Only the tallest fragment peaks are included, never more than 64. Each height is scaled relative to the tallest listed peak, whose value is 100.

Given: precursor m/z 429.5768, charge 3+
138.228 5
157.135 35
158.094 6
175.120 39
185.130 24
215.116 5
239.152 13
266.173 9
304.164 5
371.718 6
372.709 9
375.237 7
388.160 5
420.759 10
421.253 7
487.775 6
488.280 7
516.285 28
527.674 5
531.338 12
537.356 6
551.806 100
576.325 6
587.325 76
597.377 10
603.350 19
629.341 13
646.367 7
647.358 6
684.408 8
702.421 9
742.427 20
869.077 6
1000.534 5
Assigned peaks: y1 +R 175.120; y4 +TVR 531.338; y4++ 266.173; y5 +D 646.367; y8++ +SQL 487.775; y9++ +G 516.285; y10++ +A 551.806; y11++ +A 587.325; b2 +LA 185.130; y1-NH3 158.094; y5-NH3 629.341; y6-NH3 742.427; y6-NH3++ 371.718; a2 157.135; y8++ isotope 488.280
Assignment: LAAGSQLDTVRR
Posterior probability: 99%
Theoretical neutral mass: 1285.7102 Da
Precursor error: -1.3 ppm
Matched intensity: 72%
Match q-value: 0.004
Cleavage: one end was not made by the enzyme
Order not shown by the fragments: S5-L7, T9-R11

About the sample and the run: The proteins underwent trypsin digestion. For these measurements the instrument was Orbitrap Exploris 480 and fragmentation was done by HCD.